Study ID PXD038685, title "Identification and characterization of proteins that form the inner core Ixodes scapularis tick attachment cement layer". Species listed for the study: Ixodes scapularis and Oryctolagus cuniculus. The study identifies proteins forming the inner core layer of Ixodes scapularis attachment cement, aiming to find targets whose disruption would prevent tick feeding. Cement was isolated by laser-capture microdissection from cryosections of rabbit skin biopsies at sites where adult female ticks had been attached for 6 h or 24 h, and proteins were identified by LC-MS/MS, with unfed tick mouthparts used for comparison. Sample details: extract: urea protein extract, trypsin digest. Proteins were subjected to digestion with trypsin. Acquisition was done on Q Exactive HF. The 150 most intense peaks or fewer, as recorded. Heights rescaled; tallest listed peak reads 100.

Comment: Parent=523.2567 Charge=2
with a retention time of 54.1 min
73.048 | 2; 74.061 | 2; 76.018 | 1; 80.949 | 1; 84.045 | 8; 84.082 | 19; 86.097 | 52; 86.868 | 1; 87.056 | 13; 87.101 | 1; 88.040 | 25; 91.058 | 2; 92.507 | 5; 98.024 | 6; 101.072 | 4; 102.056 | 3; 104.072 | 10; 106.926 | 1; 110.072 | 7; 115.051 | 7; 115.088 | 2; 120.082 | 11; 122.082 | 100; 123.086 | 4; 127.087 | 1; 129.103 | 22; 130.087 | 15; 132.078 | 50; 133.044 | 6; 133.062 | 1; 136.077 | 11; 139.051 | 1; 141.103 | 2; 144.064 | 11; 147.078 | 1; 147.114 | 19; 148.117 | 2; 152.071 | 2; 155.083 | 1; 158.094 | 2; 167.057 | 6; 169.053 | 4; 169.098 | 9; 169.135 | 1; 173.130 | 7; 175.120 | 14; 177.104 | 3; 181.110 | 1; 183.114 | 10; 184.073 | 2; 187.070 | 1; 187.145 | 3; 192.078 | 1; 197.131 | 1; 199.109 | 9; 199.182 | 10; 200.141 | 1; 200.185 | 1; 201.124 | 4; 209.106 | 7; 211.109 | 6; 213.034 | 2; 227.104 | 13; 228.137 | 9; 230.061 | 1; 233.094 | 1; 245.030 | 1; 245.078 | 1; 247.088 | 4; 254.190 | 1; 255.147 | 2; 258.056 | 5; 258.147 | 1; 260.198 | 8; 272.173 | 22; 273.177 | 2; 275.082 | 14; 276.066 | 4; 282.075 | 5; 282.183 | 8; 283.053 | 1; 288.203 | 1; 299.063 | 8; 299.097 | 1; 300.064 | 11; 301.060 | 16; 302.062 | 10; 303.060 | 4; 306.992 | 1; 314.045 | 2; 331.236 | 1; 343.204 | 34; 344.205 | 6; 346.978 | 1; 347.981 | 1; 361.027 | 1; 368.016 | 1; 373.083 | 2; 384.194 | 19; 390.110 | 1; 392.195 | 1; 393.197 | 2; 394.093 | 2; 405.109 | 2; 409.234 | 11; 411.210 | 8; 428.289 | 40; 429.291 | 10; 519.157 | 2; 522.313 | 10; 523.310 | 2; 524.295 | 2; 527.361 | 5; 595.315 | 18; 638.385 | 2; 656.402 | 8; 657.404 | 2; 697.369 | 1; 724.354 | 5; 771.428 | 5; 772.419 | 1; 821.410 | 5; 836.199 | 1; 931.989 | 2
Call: NC(cam)DEVPAIK, confident, 99%
Mods: carbamidomethylation on C2
Molecular formula: C43H72N12O16S
Precursor mass error: +7.5 ppm
Explained intensity: 33%
Bonds covered: 7 of 8
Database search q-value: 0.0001
Source protein: Vitellogenin domain-containing protein (IscW_ISCW004526, B7PH02)
Location: 340-348
Residues whose order the peaks leave open: N1-C2
Ions assigned: imm. E-18 at 84.045; imm. K-17 at 84.082; imm. L/I at 86.097; a1 at 87.056; imm. L/I M+1 at 87.101; imm. D at 88.040; imm. E at 102.056; y1-18 at 129.103; y1-17 at 130.087; imm. C(cam) at 133.044; y1 at 147.114; y1 M+1 at 148.117; a2 at 247.088; b2-17 at 258.056; y2 at 260.198; b2 at 275.082; PAI internal at 282.183; y3 at 331.236; b3-17 at 373.083; b3 at 390.110; C(cam)DE internal at 405.109; y4 at 428.289; y4 M+1 at 429.291; b4 at 519.157; y5 at 527.361; y6-18 at 638.385; y6 at 656.402; y6 M+1 at 657.404; y7 at 771.428